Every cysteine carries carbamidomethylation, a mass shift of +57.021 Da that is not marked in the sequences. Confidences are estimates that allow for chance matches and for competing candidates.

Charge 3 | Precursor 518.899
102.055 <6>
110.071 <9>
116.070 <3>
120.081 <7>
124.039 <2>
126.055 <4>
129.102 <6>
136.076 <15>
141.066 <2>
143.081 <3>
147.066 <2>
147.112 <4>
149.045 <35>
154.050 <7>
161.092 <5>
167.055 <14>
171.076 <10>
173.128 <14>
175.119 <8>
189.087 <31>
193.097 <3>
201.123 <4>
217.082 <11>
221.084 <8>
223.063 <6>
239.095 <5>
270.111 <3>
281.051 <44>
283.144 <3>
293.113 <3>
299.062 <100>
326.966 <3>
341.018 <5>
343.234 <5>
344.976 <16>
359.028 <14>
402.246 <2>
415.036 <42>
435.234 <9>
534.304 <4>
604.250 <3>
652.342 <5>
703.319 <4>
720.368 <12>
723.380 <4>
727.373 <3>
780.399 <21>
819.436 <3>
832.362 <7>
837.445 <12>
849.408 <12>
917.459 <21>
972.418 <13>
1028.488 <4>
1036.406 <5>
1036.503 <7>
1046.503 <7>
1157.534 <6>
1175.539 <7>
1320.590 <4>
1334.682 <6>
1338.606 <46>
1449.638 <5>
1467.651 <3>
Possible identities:
1) SEYEEHGASYVQR (confidence 99%)
Calculated monoisotopic mass: 1553.6746 Da | Intensity explained: 31% | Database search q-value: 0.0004 | Neutral mass: 1553.675 Da | Residues the ladder does not order: S9-Y10, V11-Q12
Identified fragments:
mz,ion
1338.606,y11
189.087,a2
780.399,y7
917.459,y8
136.076,immonium Y
217.082,b2
110.071,immonium H
175.119,y1
1175.539,y10
1046.503,y9
1157.534,y10-H2O
102.055,immonium E
652.342,y5
1449.638,y12-H2O
1028.488,y9-H2O
1320.590,y11-H2O
723.380,y6
1467.651,y12
402.246,y3

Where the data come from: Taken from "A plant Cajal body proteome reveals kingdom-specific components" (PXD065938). Sample species: Nicotiana benthamiana. Experimental condition: material: leaf nuclear fractions and isolated Cajal bodies; extract: fluorescence-activated sorted nuclei and particles, crosslink reversed; method: label-free, Orbitrap Exploris 480, top20 HCD; pooled peak list. Protease: trypsin. Multiply charged fragments may be listed at their singly charged m/z, since the data were charge-deconvoluted.